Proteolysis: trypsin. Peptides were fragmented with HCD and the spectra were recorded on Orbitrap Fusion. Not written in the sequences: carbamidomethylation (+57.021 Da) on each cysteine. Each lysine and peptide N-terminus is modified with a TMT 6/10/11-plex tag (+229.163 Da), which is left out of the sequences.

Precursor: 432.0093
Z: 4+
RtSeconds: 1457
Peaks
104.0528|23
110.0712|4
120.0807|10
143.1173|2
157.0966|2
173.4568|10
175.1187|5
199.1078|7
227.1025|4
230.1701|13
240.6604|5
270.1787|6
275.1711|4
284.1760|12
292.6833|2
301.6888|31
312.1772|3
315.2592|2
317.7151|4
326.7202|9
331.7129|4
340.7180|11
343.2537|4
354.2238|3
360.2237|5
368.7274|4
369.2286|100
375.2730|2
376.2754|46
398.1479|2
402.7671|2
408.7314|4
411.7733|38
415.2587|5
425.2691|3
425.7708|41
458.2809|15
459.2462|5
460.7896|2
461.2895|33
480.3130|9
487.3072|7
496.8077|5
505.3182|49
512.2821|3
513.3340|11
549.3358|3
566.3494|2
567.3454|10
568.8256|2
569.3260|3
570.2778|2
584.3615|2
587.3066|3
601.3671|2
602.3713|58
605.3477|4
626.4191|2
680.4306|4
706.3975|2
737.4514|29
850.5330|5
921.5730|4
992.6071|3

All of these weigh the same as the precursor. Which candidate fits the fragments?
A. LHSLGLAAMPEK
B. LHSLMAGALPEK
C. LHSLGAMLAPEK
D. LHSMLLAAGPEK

Option A. Looking at matched b and y ions, we get 19 for A, 11 for B, 13 for C and 9 for D.

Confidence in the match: very strong, 99%
Peak identities: 104.0528 (immonium M); 110.0712 (immonium H); 199.1078 (int. PE-CO); 227.1025 (int. PE); 230.1701 (intact tag); 240.6604 (b2++); 275.1711 (b3-H2O++); 284.1760 (b3++); 292.6833 (y3-H2O++); 301.6888 (y3++); 315.2592 (a1); 331.7129 (b4-H2O++); 340.7180 (b4++); 343.2537 (b1); 360.2237 (b5-H2O++); 369.2286 (b5++); 376.2754 (y1); 425.7708 (b6++); 461.2895 (b7++); 480.3130 (b2); 487.3072 (y2-H2O); 496.8077 (b8++); 505.3182 (y2); 549.3358 (b3-H2O); 567.3454 (b3); 584.3615 (y3-H2O); 602.3713 (y3); 680.4306 (b4); 737.4514 (b5); 850.5330 (b6); 921.5730 (b7); 992.6071 (b8)